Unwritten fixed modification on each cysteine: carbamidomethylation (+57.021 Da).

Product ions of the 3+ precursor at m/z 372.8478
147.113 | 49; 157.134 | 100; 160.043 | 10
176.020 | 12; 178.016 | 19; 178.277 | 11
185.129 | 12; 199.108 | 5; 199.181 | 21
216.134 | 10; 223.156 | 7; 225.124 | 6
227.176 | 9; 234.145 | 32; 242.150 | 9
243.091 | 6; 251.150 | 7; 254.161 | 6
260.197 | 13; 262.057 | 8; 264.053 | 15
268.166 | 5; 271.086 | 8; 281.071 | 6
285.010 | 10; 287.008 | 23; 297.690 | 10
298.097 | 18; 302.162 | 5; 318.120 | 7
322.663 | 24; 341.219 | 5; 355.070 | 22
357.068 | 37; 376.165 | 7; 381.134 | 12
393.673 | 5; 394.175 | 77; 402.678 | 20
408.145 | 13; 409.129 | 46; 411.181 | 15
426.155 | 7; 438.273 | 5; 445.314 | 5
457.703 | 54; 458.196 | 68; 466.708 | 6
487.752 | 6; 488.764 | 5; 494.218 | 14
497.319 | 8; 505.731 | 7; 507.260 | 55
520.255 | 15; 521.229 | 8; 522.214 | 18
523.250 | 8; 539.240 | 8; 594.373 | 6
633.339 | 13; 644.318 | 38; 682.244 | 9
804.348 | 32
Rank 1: ALQCHICSK - 99%
Formula: C45H77N15O14S2
Theoretical neutral mass: 1115.5216 Da
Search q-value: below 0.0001
Protein's organism: Homo sapiens
Measured neutral mass: 1115.522 Da
Marked peaks:
- y1, 147.113
- a2, 157.134
- b2, 185.129
- y2-H2O, 216.134
- int(HI-CO), 223.156
- y2, 234.145
- int(LQ), 242.150
- int(HI), 251.150
- int(CH), 298.097
- y5 2+, 322.663
- y3-H2O, 376.165
- y6-H2O 2+, 393.673
- y3, 394.175
- y6 2+, 402.678
- int(CHI), 411.181
- int(QCH), 426.155
- y7-H2O 2+, 457.703
- y7-NH3 2+, 458.196
- y7 2+, 466.708
- y4, 507.260
- y8 2+, 523.250
- int(LQCH), 539.240
- y5, 644.318
- y6, 804.348

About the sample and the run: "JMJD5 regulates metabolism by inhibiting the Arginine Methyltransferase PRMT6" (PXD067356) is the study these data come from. The study's record names Homo sapiens and Mus musculus. Experimental condition: genotype: JMJD5 catalytically dead mutant. Digestion enzyme: trypsin. Acquisition: HCD on Orbitrap Fusion Lumos.